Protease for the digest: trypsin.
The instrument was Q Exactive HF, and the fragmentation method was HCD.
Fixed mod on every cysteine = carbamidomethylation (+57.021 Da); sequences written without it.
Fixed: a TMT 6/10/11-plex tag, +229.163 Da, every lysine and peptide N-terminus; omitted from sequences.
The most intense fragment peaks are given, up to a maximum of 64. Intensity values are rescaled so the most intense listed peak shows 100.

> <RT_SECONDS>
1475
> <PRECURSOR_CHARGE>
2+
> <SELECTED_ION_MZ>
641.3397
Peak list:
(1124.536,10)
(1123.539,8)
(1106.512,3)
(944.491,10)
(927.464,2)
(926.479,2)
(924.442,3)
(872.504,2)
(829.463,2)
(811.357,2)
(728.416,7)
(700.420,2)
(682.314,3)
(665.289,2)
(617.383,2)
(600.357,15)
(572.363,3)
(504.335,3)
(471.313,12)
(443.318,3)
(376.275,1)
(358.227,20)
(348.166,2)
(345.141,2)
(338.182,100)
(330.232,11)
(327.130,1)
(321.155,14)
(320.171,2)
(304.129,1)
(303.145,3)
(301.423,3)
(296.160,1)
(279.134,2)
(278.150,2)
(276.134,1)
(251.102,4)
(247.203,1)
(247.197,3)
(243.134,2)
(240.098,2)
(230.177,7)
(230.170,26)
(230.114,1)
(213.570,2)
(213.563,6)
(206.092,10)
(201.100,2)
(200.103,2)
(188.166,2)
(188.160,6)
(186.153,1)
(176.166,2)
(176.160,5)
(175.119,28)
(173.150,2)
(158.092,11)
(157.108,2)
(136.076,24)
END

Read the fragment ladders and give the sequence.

With m/z 641.3397 and charge 2+, the precursor has a neutral mass of 1280.665 Da.

y ladder (C-terminus first), start = water + proton (19.018):
y1 175.119: +156.101 = R
y2 338.182: +163.063 = Y
y ion 682.314: +344.132 = a gap (residues unknown)
y ion 811.357: +129.043 = E
y ion 924.442: +113.085 = L/I
From the final y ion to the full peptide (MH+): 357.23 = Q with the terminal +229.16

From a start of one proton (1.007), the b ions read from the N-terminal end:
b1 358.227: +357.220 = Q with the terminal +229.16
b2 471.313: +113.086 = L/I
b3 600.357: +129.044 = E
b4 728.416: +128.059 = Q
b5 829.463: +101.047 = T
b6 944.491: +115.028 = D
Last b -> MH+ - H2O (whole peptide): 319.17 = perhaps R + Y (order unknown)

The assignment is QLEQTDYR, and calculation gives its mass as 1280.656 Da. The mass differences alone cannot distinguish L from I.

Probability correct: 99%
Peak identities: [(338.182, "y2"), (175.119, "y1"), (230.170, "whole tag"), (136.076, "imm. Y"), (358.227, "b1"), (600.357, "b3"), (321.155, "y2-NH3"), (471.313, "b2"), (158.092, "y1-NH3"), (330.232, "a1"), (944.491, "b6"), (728.416, "b4"), (682.314, "y5"), (572.363, "a3"), (924.442, "y7"), (443.318, "a2"), (700.420, "a4"), (157.108, "y1-H2O"), (320.171, "y2-H2O"), (927.464, "b6-NH3"), (243.134, "internal-LE"), (829.463, "b5"), (345.141, "internal-QTD"), (665.289, "y5-NH3"), (811.357, "y6"), (926.479, "b6-H2O"), (230.114, "internal-QT"), (327.130, "internal-QTD-H2O")]